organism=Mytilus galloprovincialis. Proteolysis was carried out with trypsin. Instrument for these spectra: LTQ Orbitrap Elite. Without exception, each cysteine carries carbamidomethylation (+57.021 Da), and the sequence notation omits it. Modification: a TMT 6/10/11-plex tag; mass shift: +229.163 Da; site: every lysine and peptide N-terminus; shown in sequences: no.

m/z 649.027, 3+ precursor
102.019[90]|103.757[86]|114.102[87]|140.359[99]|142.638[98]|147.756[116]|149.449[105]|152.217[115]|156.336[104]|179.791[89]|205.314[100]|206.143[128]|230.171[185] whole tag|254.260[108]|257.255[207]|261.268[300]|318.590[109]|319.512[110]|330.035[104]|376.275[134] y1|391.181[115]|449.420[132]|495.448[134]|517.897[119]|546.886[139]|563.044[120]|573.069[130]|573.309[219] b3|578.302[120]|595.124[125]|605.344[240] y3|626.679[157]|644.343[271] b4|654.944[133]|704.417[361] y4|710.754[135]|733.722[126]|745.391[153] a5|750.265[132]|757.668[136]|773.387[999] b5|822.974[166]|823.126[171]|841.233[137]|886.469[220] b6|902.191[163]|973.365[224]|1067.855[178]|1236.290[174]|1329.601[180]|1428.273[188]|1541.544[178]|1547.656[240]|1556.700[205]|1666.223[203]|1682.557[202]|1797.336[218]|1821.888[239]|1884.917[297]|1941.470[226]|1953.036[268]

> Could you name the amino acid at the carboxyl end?
Lysine (K)

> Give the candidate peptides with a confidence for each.
IDDAELQNIVNDK
Estimated probability: 0.99

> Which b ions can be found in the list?
b3, b4, b5 and b6.